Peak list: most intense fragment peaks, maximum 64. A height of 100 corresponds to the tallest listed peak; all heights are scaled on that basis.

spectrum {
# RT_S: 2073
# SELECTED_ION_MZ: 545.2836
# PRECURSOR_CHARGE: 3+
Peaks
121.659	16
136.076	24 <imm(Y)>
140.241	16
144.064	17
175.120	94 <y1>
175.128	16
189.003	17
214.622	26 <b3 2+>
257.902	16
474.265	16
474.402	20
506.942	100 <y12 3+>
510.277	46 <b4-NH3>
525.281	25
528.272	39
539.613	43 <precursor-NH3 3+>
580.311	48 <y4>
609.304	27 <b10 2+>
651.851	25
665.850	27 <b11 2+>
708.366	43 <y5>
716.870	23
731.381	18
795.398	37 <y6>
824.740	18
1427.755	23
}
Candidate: DRRVPSQSQYIER
Chance of being right: 99%
PTMs: none | Elemental formula: C68H112N24O23 | Calculated mass: 1632.8332 Da | Error: -2.6 ppm | Bonds covered: 8 of 12 | Source protein: Uncharacterized protein LOC113495989 isoform X1 (LOC113495989, A0A7E5VRB3) | Position in protein: 1487-1499 | Species: Trichoplusia ni | Observed mass: 1632.829 Da

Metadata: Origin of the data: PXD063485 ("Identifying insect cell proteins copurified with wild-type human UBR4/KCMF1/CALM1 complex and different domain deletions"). The sample derives from Trichoplusia ni. Conditions of this sample: strain: High Five cells; material: purified recombinant human UBR4/KCMF1/CALM1 complex with copurified insect proteins; extract: HisTrap affinity and size-exclusion purification. The enzyme used for digestion was Asp-N. Note that the data were acquired on Orbitrap Exploris 480 with HCD fragmentation.